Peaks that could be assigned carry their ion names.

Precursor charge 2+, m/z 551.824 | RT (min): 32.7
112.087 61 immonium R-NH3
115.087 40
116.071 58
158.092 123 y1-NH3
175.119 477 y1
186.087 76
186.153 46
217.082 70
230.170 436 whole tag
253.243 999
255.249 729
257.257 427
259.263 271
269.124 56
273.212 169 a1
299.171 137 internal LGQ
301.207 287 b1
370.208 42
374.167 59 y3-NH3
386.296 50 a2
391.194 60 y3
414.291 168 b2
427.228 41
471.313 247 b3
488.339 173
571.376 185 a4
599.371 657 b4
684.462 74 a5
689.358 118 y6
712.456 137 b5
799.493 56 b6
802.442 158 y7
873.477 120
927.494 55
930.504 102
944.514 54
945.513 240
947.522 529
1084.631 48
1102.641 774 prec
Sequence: (+229.16)-ALGQISER (near certain, 99%)
Modifications: a TMT 6/10/11-plex tag on the N-terminus; Formula: C44[13C]4H84N13[15N]O15; Backbone bonds with an ion: 7 of 7; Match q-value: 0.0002

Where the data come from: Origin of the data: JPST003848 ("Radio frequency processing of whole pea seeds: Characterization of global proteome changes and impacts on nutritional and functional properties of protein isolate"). Source species: Lathyrus oleraceus subsp. oleraceus. Sample conditions: material: seed protein isolate. The digestion used trypsin. What were the spectra measured on? Q Exactive.